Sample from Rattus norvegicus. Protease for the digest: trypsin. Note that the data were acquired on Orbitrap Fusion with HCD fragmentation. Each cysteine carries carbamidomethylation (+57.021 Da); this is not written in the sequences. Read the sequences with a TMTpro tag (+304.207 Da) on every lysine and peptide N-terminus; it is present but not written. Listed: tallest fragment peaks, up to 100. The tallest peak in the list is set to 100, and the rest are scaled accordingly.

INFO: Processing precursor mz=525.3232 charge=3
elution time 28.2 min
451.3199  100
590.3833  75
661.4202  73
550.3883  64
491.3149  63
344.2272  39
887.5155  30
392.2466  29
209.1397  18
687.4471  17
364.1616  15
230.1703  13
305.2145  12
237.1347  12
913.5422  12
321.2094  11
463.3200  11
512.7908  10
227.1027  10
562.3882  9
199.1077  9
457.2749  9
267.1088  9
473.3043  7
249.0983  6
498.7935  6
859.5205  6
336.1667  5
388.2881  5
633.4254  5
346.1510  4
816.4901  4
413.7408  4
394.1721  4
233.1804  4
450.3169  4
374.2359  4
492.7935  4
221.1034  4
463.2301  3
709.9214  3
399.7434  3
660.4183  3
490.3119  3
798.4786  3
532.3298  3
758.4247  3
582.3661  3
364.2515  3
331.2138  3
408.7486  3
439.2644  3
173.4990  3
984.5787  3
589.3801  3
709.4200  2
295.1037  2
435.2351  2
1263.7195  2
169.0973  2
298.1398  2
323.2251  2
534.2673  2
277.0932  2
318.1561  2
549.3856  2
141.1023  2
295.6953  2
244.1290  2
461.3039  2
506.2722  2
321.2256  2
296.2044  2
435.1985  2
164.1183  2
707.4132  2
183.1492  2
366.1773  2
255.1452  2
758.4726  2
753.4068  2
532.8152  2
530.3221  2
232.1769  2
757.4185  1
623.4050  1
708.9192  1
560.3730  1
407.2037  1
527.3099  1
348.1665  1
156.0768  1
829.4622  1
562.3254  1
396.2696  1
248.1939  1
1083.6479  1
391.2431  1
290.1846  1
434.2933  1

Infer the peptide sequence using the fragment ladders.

The neutral mass of the precursor (m/z 525.3232, 3+) is 1572.948 Da.

We read the y series from the C-terminus, starting from water plus a proton (19.018):
y1 451.3199: +432.3021 = K(+304.21)
y2 550.3883: +99.0684 = V
y3 687.4471: +137.0588 = H
y4 816.4901: +129.0430 = E
y5 913.5422: +97.0521 = P
y6 984.5787: +71.0365 = A
y7 1083.6479: +99.0692 = V
Spacing between the final y ion and MH+: 490.31 = a gap consistent with S + V, after taking off the terminal +304.21

Beginning at a proton (1.007), read the b ions from the N-terminus:
b1 392.2466: +391.2393 = S with the terminal +304.21
b2 491.3149: +99.0683 = V
b3 590.3833: +99.0684 = V
b4 661.4202: +71.0369 = A
b5 758.4726: +97.0524 = P
b6 887.5155: +129.0429 = E
Remainder from the last b ion to MH+ minus water: 668.43 = a gap, left open

Peptide: SVVAPEHVK | calculated mass: 1572.948 Da.

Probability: 0.99
Assigned peaks: y1 = 451.3199, b3 = 590.3833, b4 = 661.4202, y2 = 550.3883, b2 = 491.3149, y3^2 = 344.2272, b6 = 887.5155, b1 = 392.2466, int. HV-28 = 209.1397, y3 = 687.4471, int. PEH = 364.1616, tag ion = 305.2145, int. HV = 237.1347, y5 = 913.5422, a2 = 463.3200, b7^2 = 512.7908, int. PE = 227.1027, a3 = 562.3882, int. PE-28 = 199.1077, y5^2 = 457.2749, int. EH = 267.1088, b2-18 = 473.3043, int. EH-18 = 249.0983, a6 = 859.5205, a4 = 633.4254, int. PEH-18 = 346.1510, y4 = 816.4901, y6^2 = 492.7935, int. PEHV = 463.2301, y4-18^2 = 399.7434, y4-18 = 798.4786, a1 = 364.2515, y4^2 = 408.7486, y6 = 984.5787, int. AP = 169.0973, int. APE = 298.1398, int. AP-28 = 141.1023, int. APEH = 435.1985, int. EHV = 366.1773, b5 = 758.4726, int. EHV-18 = 348.1665, b8^2 = 562.3254, y7 = 1083.6479, y1-17 = 434.2933